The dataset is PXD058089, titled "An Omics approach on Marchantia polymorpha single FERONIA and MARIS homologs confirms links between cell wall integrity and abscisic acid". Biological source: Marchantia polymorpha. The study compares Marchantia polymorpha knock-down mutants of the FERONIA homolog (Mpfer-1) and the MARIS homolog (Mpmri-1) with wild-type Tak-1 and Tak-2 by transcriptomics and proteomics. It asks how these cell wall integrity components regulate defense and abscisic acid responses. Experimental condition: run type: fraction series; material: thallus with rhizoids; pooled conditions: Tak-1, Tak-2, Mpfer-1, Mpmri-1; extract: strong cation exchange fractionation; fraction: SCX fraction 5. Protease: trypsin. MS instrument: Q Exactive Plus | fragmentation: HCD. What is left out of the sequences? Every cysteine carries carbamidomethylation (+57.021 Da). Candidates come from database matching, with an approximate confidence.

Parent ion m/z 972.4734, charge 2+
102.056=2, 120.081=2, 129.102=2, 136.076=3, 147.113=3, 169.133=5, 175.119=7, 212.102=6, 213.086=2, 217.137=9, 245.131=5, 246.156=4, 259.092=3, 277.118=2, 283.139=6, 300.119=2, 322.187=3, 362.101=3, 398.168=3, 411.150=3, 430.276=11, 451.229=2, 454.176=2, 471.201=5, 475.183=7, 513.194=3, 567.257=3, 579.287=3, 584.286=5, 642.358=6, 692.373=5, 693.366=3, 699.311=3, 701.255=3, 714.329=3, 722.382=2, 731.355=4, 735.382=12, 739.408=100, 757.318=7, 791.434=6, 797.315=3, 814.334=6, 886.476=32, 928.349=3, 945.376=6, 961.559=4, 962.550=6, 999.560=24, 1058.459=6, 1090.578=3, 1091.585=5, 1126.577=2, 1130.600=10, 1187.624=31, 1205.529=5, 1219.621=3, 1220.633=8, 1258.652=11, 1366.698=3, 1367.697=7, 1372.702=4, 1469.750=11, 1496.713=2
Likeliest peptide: LMDDPNAGMLFPPDAIAR (secure, 99%)
Chemical formula: C85H134N22O26S2; Calculated monoisotopic mass: 1942.9281 Da; Explained intensity: 76%; Backbone bonds with an ion: 13 of 17; From protein: Aminotransferase class I/classII large domain-containing protein (AXG93_4689s1670, A0A176WKI5); Position in protein: 72-89; Cleavage: one end was not made by the enzyme; Residues the ladder does not order: L1-M2, P13-D14, A15-I16
Peak identities: 120.081 [F immonium]; 175.119 [y_1]; 212.102 [internal PN]; 213.086 [internal DP]; 217.137 [a_2]; 245.131 [b_2]; 246.156 [y_2]; 283.139 [internal PNA]; 362.101 [internal MDD]; 398.168 [internal DPNA]; 430.276 [y_4]; 471.201 [internal PNAGM]; 475.183 [b_4]; 584.286 [internal PNAGML]; 642.358 [y_6]; 722.382 [y_7-NH3]; 735.382 [y_14(2+)]; 739.408 [y_7]; 757.318 [b_7]; 797.315 [b_8-NH3]; 814.334 [b_8]; 886.476 [y_8]; 928.349 [b_9-NH3]; 945.376 [b_9]; 999.560 [y_9]; 1058.459 [b_10]; 1130.600 [y_10]; 1187.624 [y_11]; 1205.529 [b_11]; 1258.652 [y_12]; 1372.702 [y_13]; 1469.750 [y_14]